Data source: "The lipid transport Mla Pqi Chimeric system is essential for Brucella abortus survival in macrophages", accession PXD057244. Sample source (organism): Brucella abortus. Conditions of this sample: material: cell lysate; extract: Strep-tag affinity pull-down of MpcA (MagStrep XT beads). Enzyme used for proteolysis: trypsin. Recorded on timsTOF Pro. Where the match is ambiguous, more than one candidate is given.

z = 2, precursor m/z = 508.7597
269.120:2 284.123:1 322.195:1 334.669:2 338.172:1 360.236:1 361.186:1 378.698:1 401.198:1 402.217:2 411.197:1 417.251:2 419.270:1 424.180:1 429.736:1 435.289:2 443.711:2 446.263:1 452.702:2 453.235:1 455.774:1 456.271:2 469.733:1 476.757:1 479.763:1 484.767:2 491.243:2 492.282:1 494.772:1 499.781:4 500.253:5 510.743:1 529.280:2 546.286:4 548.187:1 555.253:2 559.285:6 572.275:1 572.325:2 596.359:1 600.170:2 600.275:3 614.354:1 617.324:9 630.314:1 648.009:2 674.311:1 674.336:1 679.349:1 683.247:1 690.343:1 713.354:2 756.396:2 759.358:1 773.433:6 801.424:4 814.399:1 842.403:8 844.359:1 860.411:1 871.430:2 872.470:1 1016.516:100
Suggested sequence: AGDRAELER (almost certain, 99%)
Modified residues: none
Chemical formula: C40H69N15O16
Monoisotopic mass: 1015.5047 Da
Precursor error: +0.2 ppm
Backbone bonds with an ion: 6 of 8
Species: Brucella abortus
Observed mass: 1015.505 Da
Annotation: 378.698 -> y6-NH3++, 417.251 -> y3, 500.253 -> parent-NH3++, 546.286 -> y4, 600.275 -> b6, 617.324 -> y5, 713.354 -> b7, 756.396 -> y6-NH3, 773.433 -> y6, 842.403 -> b8, 871.430 -> y7-NH3, 1016.516 -> parent